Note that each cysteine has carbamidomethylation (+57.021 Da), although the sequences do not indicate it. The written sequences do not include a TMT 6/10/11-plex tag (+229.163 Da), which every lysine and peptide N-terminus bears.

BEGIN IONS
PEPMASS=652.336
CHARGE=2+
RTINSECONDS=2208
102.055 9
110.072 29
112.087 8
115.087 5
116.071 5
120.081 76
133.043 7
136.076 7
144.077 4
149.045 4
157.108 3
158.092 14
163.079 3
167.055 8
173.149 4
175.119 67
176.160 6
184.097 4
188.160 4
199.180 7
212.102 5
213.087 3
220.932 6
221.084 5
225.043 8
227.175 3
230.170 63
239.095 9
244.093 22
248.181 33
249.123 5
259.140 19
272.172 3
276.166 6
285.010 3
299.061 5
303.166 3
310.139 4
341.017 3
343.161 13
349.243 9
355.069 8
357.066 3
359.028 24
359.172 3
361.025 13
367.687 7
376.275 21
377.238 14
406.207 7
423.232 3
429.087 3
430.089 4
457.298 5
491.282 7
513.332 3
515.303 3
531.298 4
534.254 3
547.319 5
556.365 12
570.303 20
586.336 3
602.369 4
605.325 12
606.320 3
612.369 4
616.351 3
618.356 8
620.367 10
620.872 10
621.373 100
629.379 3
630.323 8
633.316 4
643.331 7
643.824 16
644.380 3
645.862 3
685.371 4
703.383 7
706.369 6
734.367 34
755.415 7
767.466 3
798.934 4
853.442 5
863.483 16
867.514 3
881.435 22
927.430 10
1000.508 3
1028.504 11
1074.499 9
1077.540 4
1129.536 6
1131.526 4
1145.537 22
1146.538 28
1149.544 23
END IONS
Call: FNNEFFTR
Reliability: confident, 99%
Mods: only the fixed ones; Intensity explained: 41%; Cleavages seen: 7 of 7; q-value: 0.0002; Neutral mass: 1302.657 Da
Marked peaks: 175.119 -> y1, 276.166 -> y2, 423.232 -> y3, 570.303 -> y4, 927.430 -> y7, 377.238 -> b1, 491.282 -> b2, 605.325 -> b3, 734.367 -> b4, 881.435 -> b5, 1028.504 -> b6, 157.108 -> y1-H2O, 158.092 -> y1-NH3, 259.140 -> y2-NH3, 406.207 -> y3-NH3, 349.243 -> a1, 706.369 -> a4, 853.442 -> a5, 1000.508 -> a6, 643.331 -> parent-H2O++, 643.824 -> parent-NH3++, 102.055 -> immonium E, 112.087 -> immonium R-NH3, 120.081 -> immonium F, 230.170 -> tag ion

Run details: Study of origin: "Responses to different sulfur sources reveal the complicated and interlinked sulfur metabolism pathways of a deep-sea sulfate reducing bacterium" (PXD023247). This sample is of Oceanidesulfovibrio marinus origin. Proteins were cut into peptides with trypsin. How were the spectra acquired? On Q Exactive Plus, using HCD.